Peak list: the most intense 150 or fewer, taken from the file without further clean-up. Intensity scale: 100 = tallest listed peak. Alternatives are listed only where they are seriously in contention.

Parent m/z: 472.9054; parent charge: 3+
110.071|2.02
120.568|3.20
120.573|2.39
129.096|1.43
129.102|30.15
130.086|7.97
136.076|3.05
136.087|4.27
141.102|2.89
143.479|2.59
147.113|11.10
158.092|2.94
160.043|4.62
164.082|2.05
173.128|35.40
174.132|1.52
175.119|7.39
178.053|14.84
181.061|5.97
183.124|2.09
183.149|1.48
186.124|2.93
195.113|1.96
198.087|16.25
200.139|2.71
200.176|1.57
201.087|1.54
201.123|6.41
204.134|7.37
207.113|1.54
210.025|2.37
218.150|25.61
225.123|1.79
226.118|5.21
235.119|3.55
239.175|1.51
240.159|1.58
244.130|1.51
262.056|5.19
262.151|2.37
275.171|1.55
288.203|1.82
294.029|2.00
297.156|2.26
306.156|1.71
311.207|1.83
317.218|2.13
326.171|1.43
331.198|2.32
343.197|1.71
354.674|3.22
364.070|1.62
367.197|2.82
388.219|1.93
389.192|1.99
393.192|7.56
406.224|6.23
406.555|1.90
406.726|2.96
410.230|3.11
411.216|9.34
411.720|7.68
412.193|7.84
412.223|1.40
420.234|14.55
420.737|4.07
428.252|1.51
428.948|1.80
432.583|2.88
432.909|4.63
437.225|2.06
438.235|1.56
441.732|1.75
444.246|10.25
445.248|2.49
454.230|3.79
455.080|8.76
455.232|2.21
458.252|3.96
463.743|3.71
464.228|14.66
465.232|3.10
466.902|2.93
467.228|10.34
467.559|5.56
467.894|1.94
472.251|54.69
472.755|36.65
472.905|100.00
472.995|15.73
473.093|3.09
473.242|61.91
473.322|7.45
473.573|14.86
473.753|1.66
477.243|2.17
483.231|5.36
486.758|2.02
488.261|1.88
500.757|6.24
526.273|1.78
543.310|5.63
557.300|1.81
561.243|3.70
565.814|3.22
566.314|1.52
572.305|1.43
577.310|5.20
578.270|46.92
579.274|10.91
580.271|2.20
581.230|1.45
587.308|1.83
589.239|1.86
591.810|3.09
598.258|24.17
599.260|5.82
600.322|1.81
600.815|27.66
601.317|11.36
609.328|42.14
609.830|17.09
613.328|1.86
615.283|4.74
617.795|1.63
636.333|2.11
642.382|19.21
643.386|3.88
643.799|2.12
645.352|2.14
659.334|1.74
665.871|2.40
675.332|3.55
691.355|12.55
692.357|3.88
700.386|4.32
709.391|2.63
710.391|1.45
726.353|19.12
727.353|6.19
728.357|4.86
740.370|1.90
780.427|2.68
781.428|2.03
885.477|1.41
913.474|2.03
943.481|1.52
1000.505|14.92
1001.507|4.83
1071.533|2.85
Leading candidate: (+26.02)-RNDADKINAMSR (85%)
Mods: an acetaldehyde adduct on the N-terminus; Mass error: +0.3 ppm; Intensity explained: 40%; Backbone bonds with an ion: 10 of 11; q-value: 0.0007; Protein: Condensin complex subunit capg-1 (capg-1, G5EFJ4); Location: 518-529; Organism: Caenorhabditis elegans; Observed mass: 1415.694 Da; Order taken from the database: N2-D3
Matched peaks:
175.119	y1
262.151	y2
393.192	y3
464.228	y4
578.270	y5
691.355	y6
410.230	y7^2
617.795	y11^2
183.124	b1
412.193	b3
483.231	b4
598.258	b5
726.353	b6
477.243	b8^2
158.092	y1-NH3
561.243	y5-NH3
198.087	b3-NH3^2
581.230	b5-NH3
354.674	b6-H2O^2
411.216	b7-H2O^2
466.902	parent-H2O^3
467.228	parent-NH3^3
472.905	parent^3
428.252	int. ADKI
411.720	b7-H2O^2 M+1
412.223	b7-H2O^2 M+2
465.232	y4 M+1
467.559	parent-NH3^3 M+1
467.894	parent-NH3^3 M+2
473.242	parent^3 M+1
473.573	parent^3 M+2
579.274	y5 M+1
599.260	b5 M+1
692.357	y6 M+1
727.353	b6 M+1
728.357	b6 M+2

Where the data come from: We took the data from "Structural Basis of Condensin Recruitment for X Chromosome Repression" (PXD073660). The sample originates from Caenorhabditis elegans. Recorded for this sample: treatment: BS3 cross-linking; dose: 0.5 mM BS3; extract: in-gel trypsin digest of cross-linked bands. Peptides were generated by digestion with trypsin. The instrument was Orbitrap Ascend.